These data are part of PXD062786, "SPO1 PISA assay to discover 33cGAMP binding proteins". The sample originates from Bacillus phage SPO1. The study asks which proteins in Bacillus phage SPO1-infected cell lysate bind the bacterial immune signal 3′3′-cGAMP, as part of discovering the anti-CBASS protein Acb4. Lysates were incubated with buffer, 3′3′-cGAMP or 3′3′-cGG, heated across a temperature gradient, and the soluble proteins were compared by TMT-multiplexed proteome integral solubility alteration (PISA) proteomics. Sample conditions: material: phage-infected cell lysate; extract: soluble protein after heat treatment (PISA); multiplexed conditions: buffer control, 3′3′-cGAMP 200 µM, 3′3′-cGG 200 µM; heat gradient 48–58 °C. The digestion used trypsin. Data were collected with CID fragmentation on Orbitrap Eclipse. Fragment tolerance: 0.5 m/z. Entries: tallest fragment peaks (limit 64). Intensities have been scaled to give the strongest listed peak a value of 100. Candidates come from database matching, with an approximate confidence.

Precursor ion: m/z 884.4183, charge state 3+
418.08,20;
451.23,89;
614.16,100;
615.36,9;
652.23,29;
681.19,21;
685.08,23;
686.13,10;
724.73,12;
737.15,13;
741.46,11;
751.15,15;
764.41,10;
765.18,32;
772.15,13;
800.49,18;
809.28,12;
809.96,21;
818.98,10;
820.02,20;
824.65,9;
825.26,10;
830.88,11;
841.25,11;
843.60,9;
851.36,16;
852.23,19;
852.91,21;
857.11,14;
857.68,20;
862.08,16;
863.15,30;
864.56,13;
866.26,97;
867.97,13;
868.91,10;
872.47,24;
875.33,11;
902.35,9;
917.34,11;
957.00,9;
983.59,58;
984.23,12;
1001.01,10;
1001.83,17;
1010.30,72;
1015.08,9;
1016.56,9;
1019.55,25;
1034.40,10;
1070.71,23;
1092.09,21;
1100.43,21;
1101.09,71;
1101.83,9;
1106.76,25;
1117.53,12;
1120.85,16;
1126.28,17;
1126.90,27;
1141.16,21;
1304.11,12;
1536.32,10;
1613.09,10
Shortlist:
1) [TMTpro]-LNM[Oxidation]DEFAM[Dioxidation]GSSTENSAYK[TMTpro], probability 0.85
2) none of these, probability 0.15
Modified residues: a TMTpro tag on the N-terminus, oxidation on M3, dioxidation on M8 and a TMTpro tag on K18 | Monoisotopic mass: 2650.2388 Da | Error: -2.2 ppm | Backbone bonds with an ion: 9 of 17 | Measured neutral mass: 2650.233 Da | Residues whose order the peaks leave open: N2-A7, M8-G9, S11-T12, E13-N14
Fragment assignments: y1 = 451.23, y2 = 614.16, y3 = 685.08, y4 = 772.15, y17++ = 1117.53, b1 = 418.08, b7 = 1141.16, b9++ = 681.19, b10++ = 724.73, b12++ = 818.98, b15++ = 983.59, b16++ = 1019.55, b17++ = 1101.09, b16-H2O++ = 1010.30, y3 13C = 686.13